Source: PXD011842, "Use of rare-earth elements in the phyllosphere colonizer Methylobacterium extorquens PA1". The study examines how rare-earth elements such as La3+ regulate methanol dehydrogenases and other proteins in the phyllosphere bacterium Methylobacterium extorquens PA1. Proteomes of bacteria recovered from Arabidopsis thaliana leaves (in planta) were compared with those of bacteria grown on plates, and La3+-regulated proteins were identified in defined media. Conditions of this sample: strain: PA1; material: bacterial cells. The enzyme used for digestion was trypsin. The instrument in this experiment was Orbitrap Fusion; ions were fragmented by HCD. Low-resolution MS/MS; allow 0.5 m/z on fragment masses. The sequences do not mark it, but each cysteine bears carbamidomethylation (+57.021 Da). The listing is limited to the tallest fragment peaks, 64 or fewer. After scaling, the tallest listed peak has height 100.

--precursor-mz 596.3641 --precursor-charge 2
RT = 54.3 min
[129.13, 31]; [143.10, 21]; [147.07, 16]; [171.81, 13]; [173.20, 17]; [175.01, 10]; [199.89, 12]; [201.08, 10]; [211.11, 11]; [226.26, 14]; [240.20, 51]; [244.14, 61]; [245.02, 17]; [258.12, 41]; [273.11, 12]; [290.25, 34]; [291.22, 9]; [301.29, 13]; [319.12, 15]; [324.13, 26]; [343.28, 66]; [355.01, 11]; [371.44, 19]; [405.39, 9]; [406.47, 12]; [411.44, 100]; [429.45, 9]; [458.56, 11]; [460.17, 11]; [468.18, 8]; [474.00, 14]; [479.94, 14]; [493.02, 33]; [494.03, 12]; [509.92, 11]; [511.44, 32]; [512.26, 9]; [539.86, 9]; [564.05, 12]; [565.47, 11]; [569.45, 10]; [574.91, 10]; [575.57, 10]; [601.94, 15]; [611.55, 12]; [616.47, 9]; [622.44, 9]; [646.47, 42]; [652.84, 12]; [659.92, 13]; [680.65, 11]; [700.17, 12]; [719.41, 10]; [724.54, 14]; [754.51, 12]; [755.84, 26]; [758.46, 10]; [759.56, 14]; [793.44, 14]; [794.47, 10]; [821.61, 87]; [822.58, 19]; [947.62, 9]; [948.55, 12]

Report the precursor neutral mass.
From (m/z − 1.00728) × 2 we get 1190.714 Da.

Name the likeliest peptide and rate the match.
#1 LSGLPLVIHSR (prob. 99%)

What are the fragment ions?
a2 (173.20) | y1 (175.01) | b3-H2O (240.20) | b3 (258.12) | a4 (343.28) | b4 (371.44) | y7++ (411.44) | b5 or y8++ (468.18) | y10++ (539.86) | y5 (611.55) | b7 (680.65) | y6 (724.54) | b8 (793.44) | y7 (821.61) | y7 iso1 (822.58)